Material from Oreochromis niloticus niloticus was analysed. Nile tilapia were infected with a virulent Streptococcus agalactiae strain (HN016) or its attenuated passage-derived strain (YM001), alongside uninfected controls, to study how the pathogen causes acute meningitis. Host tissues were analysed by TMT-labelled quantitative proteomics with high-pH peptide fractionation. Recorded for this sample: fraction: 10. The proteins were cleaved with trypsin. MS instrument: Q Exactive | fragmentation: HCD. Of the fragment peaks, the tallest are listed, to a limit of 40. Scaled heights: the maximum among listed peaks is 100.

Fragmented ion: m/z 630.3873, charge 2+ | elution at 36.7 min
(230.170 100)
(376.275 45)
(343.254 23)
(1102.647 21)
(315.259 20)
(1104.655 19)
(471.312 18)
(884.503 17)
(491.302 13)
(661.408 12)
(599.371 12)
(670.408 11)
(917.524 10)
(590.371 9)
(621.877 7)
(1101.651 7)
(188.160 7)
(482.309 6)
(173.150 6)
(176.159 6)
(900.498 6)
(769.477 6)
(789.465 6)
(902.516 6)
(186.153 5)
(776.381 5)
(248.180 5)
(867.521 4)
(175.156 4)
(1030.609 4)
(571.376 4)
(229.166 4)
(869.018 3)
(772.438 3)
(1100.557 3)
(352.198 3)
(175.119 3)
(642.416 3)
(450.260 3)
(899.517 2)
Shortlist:
1. (tmt)-IQQAVDK(tmt) | 99%
Molecular formula: C50[13C]8H100N12[15N]2O16; Calculated monoisotopic mass: 1258.7651 Da; Precursor mass error: -4.0 ppm; Share of listed intensity explained: 73%; Protein: Beta-enolase (ENO3, A0A669C1U1)
What each peak is: 230.170 [intact tag] | 376.275 [y(1)] | 343.254 [b(1)] | 315.259 [a(1)] | 471.312 [b(2)] | 884.503 [b(6)] | 491.302 [y(2)] | 661.408 [y(4)] | 599.371 [b(3)] | 670.408 [b(4)] | 917.524 [y(6)] | 590.371 [y(3)] | 621.877 [precursor-NH3²⁺] | 900.498 [y(6)-NH3] | 769.477 [b(5)] | 789.465 [y(5)] | 571.376 [a(3)] | 772.438 [y(5)-NH3] | 642.416 [a(4)] | 450.260 [y(6)-H2O²⁺] | 899.517 [y(6)-H2O]